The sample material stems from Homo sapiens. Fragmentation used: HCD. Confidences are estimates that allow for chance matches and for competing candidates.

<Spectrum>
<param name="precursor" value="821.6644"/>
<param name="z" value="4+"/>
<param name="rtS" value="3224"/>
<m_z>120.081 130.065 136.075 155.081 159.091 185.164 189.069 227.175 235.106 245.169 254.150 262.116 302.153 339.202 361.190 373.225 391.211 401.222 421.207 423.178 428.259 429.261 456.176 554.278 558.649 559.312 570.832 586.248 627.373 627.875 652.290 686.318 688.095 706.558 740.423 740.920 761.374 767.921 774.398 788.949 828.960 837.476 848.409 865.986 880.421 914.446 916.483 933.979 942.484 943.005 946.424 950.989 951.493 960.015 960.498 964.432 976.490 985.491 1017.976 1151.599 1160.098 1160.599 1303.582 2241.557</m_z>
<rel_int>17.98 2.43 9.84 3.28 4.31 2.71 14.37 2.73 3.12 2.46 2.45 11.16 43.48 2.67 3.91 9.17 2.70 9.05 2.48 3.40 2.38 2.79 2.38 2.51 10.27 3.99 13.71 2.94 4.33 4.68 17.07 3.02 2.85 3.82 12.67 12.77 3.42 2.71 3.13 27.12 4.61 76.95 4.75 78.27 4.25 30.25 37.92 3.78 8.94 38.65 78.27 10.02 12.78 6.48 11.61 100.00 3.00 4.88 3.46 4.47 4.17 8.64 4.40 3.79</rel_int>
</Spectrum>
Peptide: HLSYTC(cam)KM(ox)GLVSC(cam)GPPPELPLAQVFGRPR
Estimated confidence: possible
Alternative assignments: none found
Precursor neutral mass: 3282.628 Da
Assignments: [(570.832, "y10²⁺"), (627.373, "y11²⁺"), (740.423, "y13²⁺"), (788.949, "y14²⁺"), (837.476, "y15²⁺"), (558.649, "y15³⁺"), (865.986, "y16²⁺"), (828.960, "y15-NH3²⁺"), (421.207, "int. PPPE"), (120.081, "immonium F"), (136.075, "immonium Y"), (627.875, "y11²⁺ 13C"), (740.920, "y13²⁺ 13C")]